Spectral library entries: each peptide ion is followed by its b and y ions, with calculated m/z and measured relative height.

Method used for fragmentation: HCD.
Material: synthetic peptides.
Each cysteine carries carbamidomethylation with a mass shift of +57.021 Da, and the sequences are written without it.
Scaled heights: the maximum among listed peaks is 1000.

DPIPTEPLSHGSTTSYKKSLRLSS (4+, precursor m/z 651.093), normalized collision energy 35
m/z 106.050 intensidad 50 y1
m/z 193.082 intensidad 30 y2
m/z 213.087 intensidad 1000 b2
m/z 326.171 intensidad 350 b3
m/z 395.743 intensidad 60 y7^2
m/z 423.224 intensidad 20 b4
m/z 459.790 intensidad 90 y8^2
m/z 462.267 intensidad 40 y4
m/z 541.322 intensidad 40 y9^2
m/z 551.297 intensidad 60 y15^3
m/z 575.351 intensidad 60 y5
m/z 580.308 intensidad 70 y16^3
m/z 584.838 intensidad 40 y10^2
m/z 618.002 intensidad 30 y17^3
m/z 635.362 intensidad 40 y11^2
m/z 647.330 intensidad 10 b18^3
m/z 650.353 intensidad 480 y18^3
m/z 662.383 intensidad 290 y6
m/z 685.886 intensidad 20 y12^2
m/z 693.367 intensidad 70 y19^3
m/z 727.050 intensidad 60 y20^3
m/z 729.402 intensidad 40 y13^2
m/z 757.912 intensidad 220 y14^2
m/z 759.401 intensidad 710 y21^3
m/z 790.478 intensidad 270 y7
m/z 797.096 intensidad 20 y22^3
m/z 826.442 intensidad 220 y15^2
m/z 869.958 intensidad 250 y16^2
m/z 918.573 intensidad 70 y8
m/z 926.500 intensidad 60 y17^2
m/z 975.026 intensidad 620 y18^2
m/z 1039.547 intensidad 70 y19^2
m/z 1081.636 intensidad 40 y9
m/z 1090.071 intensidad 90 y20^2
m/z 1168.668 intensidad 30 y10
m/z 1269.716 intensidad 10 y11

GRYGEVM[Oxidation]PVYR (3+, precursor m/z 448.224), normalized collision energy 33
m/z 175.119 intensidad 130 y1
m/z 214.130 intensidad 30 b2
m/z 267.655 intensidad 70 y4^2
m/z 331.666 intensidad 30 b6^2
m/z 338.182 intensidad 100 y2
m/z 341.173 intensidad 10 y5^2
m/z 434.215 intensidad 40 b4
m/z 437.251 intensidad 80 y3
m/z 534.303 intensidad 1000 y4
m/z 563.257 intensidad 530 b5
m/z 565.271 intensidad 10 y9^2
m/z 662.326 intensidad 370 b6
m/z 681.339 intensidad 40 y5
m/z 809.361 intensidad 20 b7

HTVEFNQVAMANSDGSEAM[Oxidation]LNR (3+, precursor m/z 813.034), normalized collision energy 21
m/z 175.119 intensidad 100 y1
m/z 289.162 intensidad 200 y2
m/z 402.246 intensidad 200 y3
m/z 428.701 intensidad 400 b7^2
m/z 478.235 intensidad 500 b8^2
m/z 513.754 intensidad 1000 b9^2
m/z 549.281 intensidad 200 y4
m/z 579.274 intensidad 400 b10^2
m/z 605.262 intensidad 100 y11^2
m/z 614.793 intensidad 400 b11^2
m/z 620.318 intensidad 300 y5
m/z 640.780 intensidad 100 y12^2
m/z 706.301 intensidad 200 y13^2
m/z 715.330 intensidad 500 b13^2
m/z 741.819 intensidad 100 y14^2
m/z 749.361 intensidad 200 y6
m/z 801.354 intensidad 500 b15^2
m/z 836.393 intensidad 200 y7
m/z 856.395 intensidad 400 b7
m/z 893.415 intensidad 400 y8
m/z 955.463 intensidad 400 b8
m/z 1008.441 intensidad 400 y9
m/z 1026.500 intensidad 700 b9
m/z 1095.474 intensidad 300 y10
m/z 1157.541 intensidad 300 b10
m/z 1209.516 intensidad 500 y11
m/z 1228.578 intensidad 200 b11
m/z 1280.554 intensidad 200 y12
m/z 1411.594 intensidad 100 y13
m/z 1482.631 intensidad 200 y14

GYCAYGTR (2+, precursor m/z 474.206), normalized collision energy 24
m/z 175.119 intensidad 40 y1
m/z 221.092 intensidad 180 b2
m/z 248.629 intensidad 10 y4^2
m/z 276.167 intensidad 20 y2
m/z 333.188 intensidad 280 y3
m/z 364.163 intensidad 520 y6^2
m/z 381.123 intensidad 210 b3
m/z 445.695 intensidad 40 y7^2
m/z 452.160 intensidad 50 b4
m/z 496.251 intensidad 500 y4
m/z 567.289 intensidad 770 y5
m/z 727.319 intensidad 1000 y6

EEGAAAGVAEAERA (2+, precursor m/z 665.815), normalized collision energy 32
m/z 246.156 intensidad 60 y2
m/z 259.092 intensidad 110 b2
m/z 316.114 intensidad 140 b3
m/z 375.199 intensidad 40 y3
m/z 387.151 intensidad 70 b4
m/z 446.236 intensidad 170 y4
m/z 458.188 intensidad 60 b5
m/z 529.225 intensidad 20 b6
m/z 575.278 intensidad 170 y5
m/z 586.247 intensidad 20 b7
m/z 646.315 intensidad 590 y6
m/z 745.384 intensidad 180 y7
m/z 802.405 intensidad 1000 y8
m/z 873.442 intensidad 740 y9
m/z 944.480 intensidad 540 y10
m/z 1015.517 intensidad 90 y11
m/z 1072.538 intensidad 330 y12

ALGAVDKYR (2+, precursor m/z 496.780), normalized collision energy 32
m/z 175.119 intensidad 80 y1
m/z 185.128 intensidad 240 b2
m/z 242.150 intensidad 240 b3
m/z 291.156 intensidad 10 y4^2
m/z 313.187 intensidad 90 b4
m/z 338.182 intensidad 50 y2
m/z 340.690 intensidad 90 y5^2
m/z 376.208 intensidad 120 y6^2
m/z 404.719 intensidad 620 y7^2
m/z 412.255 intensidad 10 b5
m/z 461.261 intensidad 350 y8^2
m/z 466.277 intensidad 220 y3
m/z 581.304 intensidad 290 y4
m/z 680.373 intensidad 260 y5
m/z 751.410 intensidad 100 y6
m/z 808.431 intensidad 1000 y7
m/z 921.515 intensidad 20 y8

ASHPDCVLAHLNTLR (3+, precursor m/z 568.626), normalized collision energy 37
m/z 159.076 intensidad 53 b2
m/z 175.119 intensidad 421 y1
m/z 288.203 intensidad 79 y2
m/z 296.135 intensidad 421 b3
m/z 377.222 intensidad 342 y6^2
m/z 389.251 intensidad 132 y3
m/z 412.741 intensidad 105 y7^2
m/z 469.283 intensidad 79 y8^2
m/z 503.294 intensidad 658 y4
m/z 508.215 intensidad 53 b5
m/z 518.817 intensidad 26 y9^2
m/z 598.832 intensidad 184 y10^2
m/z 616.378 intensidad 1000 y5
m/z 656.346 intensidad 184 y11^2
m/z 668.246 intensidad 211 b6
m/z 704.872 intensidad 395 y12^2
m/z 753.437 intensidad 947 y6
m/z 765.380 intensidad 79 b14^2
m/z 767.314 intensidad 184 b7
m/z 824.474 intensidad 1000 y7
m/z 880.398 intensidad 105 b8
m/z 937.558 intensidad 710 y8
m/z 951.435 intensidad 132 b9
m/z 1036.626 intensidad 158 y9
m/z 1196.657 intensidad 132 y10
m/z 1311.684 intensidad 132 y11

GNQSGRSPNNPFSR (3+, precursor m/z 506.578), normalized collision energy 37
m/z 172.072 intensidad 190 b2
m/z 175.119 intensidad 170 y1
m/z 253.640 intensidad 290 y4^2
m/z 262.151 intensidad 150 y2
m/z 300.130 intensidad 30 b3
m/z 409.219 intensidad 290 y3
m/z 459.725 intensidad 10 y8^2
m/z 506.272 intensidad 970 y4
m/z 566.286 intensidad 480 y10^2
m/z 609.802 intensidad 1000 y11^2
m/z 620.315 intensidad 180 y5
m/z 673.832 intensidad 450 y12^2
m/z 734.358 intensidad 70 y6
m/z 831.411 intensidad 140 y7
m/z 898.413 intensidad 50 b9
m/z 918.443 intensidad 140 y8